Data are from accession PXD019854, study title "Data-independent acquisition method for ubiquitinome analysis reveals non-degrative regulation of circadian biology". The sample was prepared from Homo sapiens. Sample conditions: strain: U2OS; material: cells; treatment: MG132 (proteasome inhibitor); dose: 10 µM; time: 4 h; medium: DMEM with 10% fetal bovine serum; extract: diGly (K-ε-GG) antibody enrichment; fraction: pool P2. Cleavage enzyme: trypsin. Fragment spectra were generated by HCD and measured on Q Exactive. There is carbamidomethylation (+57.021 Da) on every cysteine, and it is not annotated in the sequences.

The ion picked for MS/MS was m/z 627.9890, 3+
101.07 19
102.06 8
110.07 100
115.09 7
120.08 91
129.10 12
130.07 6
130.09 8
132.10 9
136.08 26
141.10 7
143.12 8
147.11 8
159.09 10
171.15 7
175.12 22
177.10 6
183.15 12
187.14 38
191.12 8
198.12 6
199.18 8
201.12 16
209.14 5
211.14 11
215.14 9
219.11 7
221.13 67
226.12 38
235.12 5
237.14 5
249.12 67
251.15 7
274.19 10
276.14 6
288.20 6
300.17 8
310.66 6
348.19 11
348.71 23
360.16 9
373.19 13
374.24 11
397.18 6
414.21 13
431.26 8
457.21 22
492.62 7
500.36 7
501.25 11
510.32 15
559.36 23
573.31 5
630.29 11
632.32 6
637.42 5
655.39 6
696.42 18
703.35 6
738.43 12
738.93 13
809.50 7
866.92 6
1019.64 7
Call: TFVPQFQEAAFANGK(gg)L (confidence 0.90)
Modified residues: a diglycine remnant of ubiquitin on K15
Molecular formula: C87H128N22O25
Theoretical neutral mass: 1880.9421 Da
Explained intensity: 36%
Bond coverage: 6 of 15
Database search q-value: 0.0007
Precursor neutral mass: 1880.945 Da
Ions assigned: [(101.07, "Q immonium"), (102.06, "E immonium"), (120.08, "F immonium"), (132.10, "y1"), (221.13, "a2"), (249.12, "b2"), (348.19, "b3"), (373.19, "PQF internal"), (374.24, "y2"), (414.21, "NGK(gg) internal"), (431.26, "y3"), (501.25, "PQFQ internal"), (573.31, "b5"), (630.29, "PQFQE internal"), (703.35, "b6-17"), (866.92, "b15-18^2")]